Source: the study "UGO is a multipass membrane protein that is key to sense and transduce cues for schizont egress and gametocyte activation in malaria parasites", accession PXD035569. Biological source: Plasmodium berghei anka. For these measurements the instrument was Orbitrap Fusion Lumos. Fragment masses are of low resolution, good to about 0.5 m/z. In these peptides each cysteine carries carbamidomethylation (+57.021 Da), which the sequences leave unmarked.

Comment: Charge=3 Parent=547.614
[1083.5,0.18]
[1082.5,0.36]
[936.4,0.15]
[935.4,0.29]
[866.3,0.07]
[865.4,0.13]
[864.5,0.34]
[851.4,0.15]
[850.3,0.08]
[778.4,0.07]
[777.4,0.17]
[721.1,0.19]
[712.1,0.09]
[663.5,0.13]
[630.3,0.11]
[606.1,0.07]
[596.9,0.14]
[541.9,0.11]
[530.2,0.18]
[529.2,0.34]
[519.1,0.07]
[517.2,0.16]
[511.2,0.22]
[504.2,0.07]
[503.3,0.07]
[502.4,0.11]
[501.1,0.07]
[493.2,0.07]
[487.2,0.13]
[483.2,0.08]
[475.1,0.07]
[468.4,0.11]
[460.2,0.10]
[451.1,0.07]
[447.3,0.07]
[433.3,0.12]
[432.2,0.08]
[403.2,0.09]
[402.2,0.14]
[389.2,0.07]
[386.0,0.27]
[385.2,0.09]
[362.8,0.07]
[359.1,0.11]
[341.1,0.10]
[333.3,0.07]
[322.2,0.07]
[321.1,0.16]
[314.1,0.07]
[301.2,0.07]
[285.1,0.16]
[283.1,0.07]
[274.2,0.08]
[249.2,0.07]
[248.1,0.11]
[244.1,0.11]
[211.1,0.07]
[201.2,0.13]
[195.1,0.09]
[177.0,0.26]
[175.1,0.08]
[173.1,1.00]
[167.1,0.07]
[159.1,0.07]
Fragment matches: 173.1 is a2; 1082.5 is y9; 864.5 is y7; 935.4 is y8; 721.1 is y12++; 1083.5 is y9 13C; 517.2 is y4; 936.4 is y8 13C; 596.9 is y10-H2O++; 402.2 is y3; 201.2 is b2; 663.5 is y11++; 865.4 is y7 13C; 468.4 is y8++; 630.3 is y5; 385.2 is y3-NH3; 175.1 is y1; 274.2 is y2
Interpretation: SLN[+0.9840]N[+0.9840]QFASFIDKVR
Assignment confidence: 0.60
Alternative assignments: SLN[+0.9840]NQ[+0.9840]FASFIDKVR (prob. 0.25); SLNN[+0.9840]Q[+0.9840]FASFIDKVR (prob. 0.15)
Positional isomers that this scan does not fully resolve.